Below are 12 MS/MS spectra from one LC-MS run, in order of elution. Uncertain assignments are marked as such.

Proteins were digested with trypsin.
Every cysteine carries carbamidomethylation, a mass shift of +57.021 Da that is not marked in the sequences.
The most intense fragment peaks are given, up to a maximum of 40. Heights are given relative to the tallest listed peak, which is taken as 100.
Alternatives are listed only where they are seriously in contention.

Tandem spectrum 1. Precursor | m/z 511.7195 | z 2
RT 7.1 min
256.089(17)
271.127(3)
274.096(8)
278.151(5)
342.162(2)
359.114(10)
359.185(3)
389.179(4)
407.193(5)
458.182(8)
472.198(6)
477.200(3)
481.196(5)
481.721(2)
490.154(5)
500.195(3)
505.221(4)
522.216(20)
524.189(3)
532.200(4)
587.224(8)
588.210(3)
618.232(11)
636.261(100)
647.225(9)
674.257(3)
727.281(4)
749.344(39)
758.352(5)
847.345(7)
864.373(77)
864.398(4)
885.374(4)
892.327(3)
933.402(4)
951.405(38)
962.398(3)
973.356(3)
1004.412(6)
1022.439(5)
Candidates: {"ASDINDEMK": "very high, 99%"}
Cleavages seen: 7 of 8
Fragment ions:
y2	278.151
y3	407.193
y4	522.216
y5	636.261
y6	749.344
y7	864.373
y8	951.405
y3-H2O	389.179
y7-NH3	847.345
b3-H2O	256.089
b7-H2O	727.281
precursor	1022.439
internal DIND	458.182
internal INDE	472.198
internal NDEM	490.154

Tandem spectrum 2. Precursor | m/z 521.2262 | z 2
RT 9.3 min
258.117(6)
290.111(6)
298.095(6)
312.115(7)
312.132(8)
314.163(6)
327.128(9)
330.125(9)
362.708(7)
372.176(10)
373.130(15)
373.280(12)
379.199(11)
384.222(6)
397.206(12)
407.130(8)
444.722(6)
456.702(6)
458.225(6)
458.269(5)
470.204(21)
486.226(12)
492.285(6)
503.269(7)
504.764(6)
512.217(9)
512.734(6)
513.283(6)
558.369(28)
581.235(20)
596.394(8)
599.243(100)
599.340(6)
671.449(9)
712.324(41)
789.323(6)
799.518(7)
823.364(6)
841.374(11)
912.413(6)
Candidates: {"EAEIEYCK": "very high, 99%"}
Cleavages seen: 5 of 7
Fragment ions:
y3	470.204
y4	599.243
y5	712.324
y6	841.374
y7	912.413
y7++	456.702
b3	330.125
y2-NH3	290.111
y4-H2O	581.235
y6-H2O	823.364
b3-H2O	312.115
precursor-H2O++	512.217
internal EIE	372.176

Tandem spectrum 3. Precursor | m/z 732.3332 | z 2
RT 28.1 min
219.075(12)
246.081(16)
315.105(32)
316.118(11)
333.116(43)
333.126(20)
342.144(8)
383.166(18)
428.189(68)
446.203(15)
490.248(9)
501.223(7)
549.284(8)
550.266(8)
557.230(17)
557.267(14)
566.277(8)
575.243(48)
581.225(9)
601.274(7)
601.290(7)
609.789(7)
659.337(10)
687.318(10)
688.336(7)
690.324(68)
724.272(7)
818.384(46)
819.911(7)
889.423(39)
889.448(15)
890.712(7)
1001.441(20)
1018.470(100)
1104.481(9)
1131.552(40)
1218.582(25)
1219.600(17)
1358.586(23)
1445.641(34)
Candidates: {"NMSIEAQAEEVDK": "very high, 99%"}
Cleavages seen: 7 of 12
Fragment ions:
y4	490.248
y6	690.324
y7	818.384
y8	889.423
y9	1018.470
y10	1131.552
y10++	566.277
y11	1218.582
y11++	609.789
b3	333.126
b4	446.203
b5	575.243
y5-H2O	601.290
y9-NH3	1001.441
y9-NH3++	501.223
y10-H2O++	557.267
b3-H2O	315.105
b4-H2O	428.189
b5-H2O	557.230

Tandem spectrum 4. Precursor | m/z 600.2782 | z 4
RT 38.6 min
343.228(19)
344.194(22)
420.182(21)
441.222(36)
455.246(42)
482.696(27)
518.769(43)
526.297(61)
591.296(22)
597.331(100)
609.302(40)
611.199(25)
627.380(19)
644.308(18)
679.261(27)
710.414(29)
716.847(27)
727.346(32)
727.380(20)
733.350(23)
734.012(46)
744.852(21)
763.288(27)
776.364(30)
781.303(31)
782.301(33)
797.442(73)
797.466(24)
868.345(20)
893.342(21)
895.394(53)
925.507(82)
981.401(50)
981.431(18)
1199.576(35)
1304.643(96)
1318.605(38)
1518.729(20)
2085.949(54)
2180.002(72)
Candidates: {"AEIGDHDENISYEQSIAHLEK": "very high, 99%"}
Cleavages seen: 10 of 20
Fragment ions:
y4	526.297
y5	597.331
y6	710.414
y7	797.442
y8	925.507
y10++	609.302
y11	1304.643
y19+++	733.350
y20+++	776.364
b9	981.401
y9-H2O++	518.769
y11-NH3++	644.308
y19-H2O	2180.002

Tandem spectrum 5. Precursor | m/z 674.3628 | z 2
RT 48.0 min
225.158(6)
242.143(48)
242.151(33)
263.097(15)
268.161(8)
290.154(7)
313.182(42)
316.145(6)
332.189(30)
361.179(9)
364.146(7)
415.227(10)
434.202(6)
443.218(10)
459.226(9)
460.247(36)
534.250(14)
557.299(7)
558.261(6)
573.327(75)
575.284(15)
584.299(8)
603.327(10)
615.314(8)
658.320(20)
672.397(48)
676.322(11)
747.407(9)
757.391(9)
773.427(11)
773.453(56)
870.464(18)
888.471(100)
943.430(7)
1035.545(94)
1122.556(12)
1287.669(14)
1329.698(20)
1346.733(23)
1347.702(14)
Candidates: {"AAVAFDTVLQNAK": "very high, 99%"}
Cleavages seen: 9 of 12
Fragment ions:
y3	332.189
y5	573.327
y6	672.397
y7	773.453
y9	1035.545
y11++	603.327
b3	242.151
b4	313.182
b5	460.247
b6	575.284
b7	676.322
b9	888.471
y4-NH3	443.218
b7-H2O	658.320
b8-H2O	757.391
b9-H2O	870.464
internal FD	263.097
internal DTV	316.145
internal FDT	364.146

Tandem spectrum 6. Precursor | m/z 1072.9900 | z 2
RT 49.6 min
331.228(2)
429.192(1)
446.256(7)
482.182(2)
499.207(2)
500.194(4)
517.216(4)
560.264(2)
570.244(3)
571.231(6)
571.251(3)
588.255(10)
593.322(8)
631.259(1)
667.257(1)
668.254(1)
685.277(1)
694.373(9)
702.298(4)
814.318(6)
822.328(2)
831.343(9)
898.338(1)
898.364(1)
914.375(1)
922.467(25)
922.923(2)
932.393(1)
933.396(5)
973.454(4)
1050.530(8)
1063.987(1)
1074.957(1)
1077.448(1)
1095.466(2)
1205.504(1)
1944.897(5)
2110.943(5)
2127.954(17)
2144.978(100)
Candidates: {"AETTNANETYQPMTFDAIK": "very high, 99%"}
Cleavages seen: 12 of 18
Fragment ions:
y3	331.228
y4	446.256
y5	593.322
y6	694.373
y8	922.467
y9	1050.530
y17	1944.897
b5	517.216
b6	588.255
b7	702.298
b8	831.343
b9	932.393
b10	1095.466
b5-H2O	499.207
b5-NH3	500.194
b6-H2O	570.244
b6-NH3	571.231
b7-NH3	685.277
b8-NH3	814.318
b9-H2O	914.375
b10-H2O	1077.448
b11-H2O	1205.504
a6	560.264
precursor-H2O++	1063.987
precursor	2144.978

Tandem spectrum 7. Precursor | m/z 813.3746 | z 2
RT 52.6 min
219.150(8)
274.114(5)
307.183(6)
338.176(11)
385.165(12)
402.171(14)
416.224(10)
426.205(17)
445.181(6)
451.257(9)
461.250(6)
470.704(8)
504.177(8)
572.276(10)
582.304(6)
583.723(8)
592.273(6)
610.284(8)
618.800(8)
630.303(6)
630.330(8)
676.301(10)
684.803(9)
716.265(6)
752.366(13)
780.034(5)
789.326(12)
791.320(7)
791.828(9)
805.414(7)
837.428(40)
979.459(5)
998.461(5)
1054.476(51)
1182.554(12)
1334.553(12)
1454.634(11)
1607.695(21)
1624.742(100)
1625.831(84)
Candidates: {"GLSWQGCPGTMIYR": "high, 90%"}
Cleavages seen: 7 of 13
Fragment ions:
y2	338.176
y3	451.257
y4	582.304
y7	837.428
y9	1054.476
y10	1182.554
y11++	684.803
b5	572.276
b7	789.326
y8-H2O	979.459
y11-NH3++	676.301
b4-H2O	426.205
internal SWQ	402.171

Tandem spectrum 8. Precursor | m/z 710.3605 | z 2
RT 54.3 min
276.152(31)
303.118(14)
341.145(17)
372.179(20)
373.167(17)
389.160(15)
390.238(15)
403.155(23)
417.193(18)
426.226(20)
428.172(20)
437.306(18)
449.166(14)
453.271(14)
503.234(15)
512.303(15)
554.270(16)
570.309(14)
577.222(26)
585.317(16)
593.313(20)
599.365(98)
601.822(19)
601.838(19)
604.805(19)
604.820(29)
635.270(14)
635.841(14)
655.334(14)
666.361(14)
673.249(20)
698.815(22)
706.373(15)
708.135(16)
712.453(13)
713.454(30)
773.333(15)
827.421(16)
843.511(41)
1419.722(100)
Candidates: {"MSTEQMLPIIEK": "high, 90%"}
Cleavages seen: 5 of 11
Fragment ions:
y2	276.152
y5	599.365
y6	712.453
b4	449.166
b5	577.222
y11-H2O++	635.841
internal LPII	437.306

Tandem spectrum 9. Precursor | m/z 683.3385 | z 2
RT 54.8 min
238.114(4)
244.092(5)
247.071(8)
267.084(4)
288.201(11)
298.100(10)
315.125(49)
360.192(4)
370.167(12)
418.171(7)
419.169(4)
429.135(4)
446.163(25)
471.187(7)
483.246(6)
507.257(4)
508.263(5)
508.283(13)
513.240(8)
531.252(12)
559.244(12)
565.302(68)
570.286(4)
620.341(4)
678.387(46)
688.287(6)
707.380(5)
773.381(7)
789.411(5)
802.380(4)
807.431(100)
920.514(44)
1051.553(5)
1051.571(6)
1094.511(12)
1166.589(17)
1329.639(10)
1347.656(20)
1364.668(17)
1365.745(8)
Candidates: {"AQDMIELGGYIR": "very high, 99%"}
Cleavages seen: 8 of 11
Fragment ions:
y2	288.201
y4	508.283
y5	565.302
y6	678.387
y7	807.431
y8	920.514
y9	1051.553
y10	1166.589
b3	315.125
b4	446.163
b5	559.244
b6	688.287
y7-H2O	789.411
b3-NH3	298.100
b4-NH3	429.135
a4	418.171
a5	531.252
internal QD	244.092
internal DM	247.071

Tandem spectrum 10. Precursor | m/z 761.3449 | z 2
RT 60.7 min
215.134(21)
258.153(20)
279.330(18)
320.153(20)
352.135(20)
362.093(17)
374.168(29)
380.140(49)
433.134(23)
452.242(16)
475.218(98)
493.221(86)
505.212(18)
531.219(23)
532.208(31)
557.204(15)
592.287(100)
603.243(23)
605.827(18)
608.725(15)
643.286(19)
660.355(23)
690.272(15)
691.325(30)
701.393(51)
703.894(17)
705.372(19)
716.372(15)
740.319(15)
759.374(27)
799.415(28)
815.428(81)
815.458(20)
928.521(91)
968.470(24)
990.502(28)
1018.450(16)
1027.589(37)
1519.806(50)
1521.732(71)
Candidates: {"ADMDVADICAALEK": "low, 60%"}
Fragment ions:
y9	990.502
b4	433.134
b5	532.208
b6	603.243

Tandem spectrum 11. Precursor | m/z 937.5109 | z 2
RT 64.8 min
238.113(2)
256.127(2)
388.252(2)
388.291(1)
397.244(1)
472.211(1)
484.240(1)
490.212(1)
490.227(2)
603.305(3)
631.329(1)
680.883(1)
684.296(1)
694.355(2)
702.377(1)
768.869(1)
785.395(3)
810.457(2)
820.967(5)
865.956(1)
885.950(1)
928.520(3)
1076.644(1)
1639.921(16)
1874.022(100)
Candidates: {"AYPSALVDKVEVDVAGLK": "high, 90%"}
Cleavages seen: 6 of 17
Fragment ions:
y4	388.252
y16	1639.921
b5	490.227
b6	603.305
b7	702.377
b13++	694.355
b5-H2O	472.211
precursor	1874.022

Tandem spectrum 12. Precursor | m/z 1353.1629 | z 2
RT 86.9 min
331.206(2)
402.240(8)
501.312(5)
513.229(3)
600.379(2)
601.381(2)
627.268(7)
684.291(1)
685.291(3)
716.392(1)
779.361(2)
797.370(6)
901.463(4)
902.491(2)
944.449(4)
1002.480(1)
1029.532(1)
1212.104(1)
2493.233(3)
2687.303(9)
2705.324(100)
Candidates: {"DPATGANGLFGEFLTNAQGEDVVAGVR": "high, 90%"}
Cleavages seen: 12 of 26
Fragment ions:
y3	331.206
y4	402.240
y5	501.312
y6	600.379
y9	901.463
y10	1029.532
y25	2493.233
b6	513.229
b7	627.268
b8	684.291
b9	797.370
b10	944.449
b9-H2O	779.361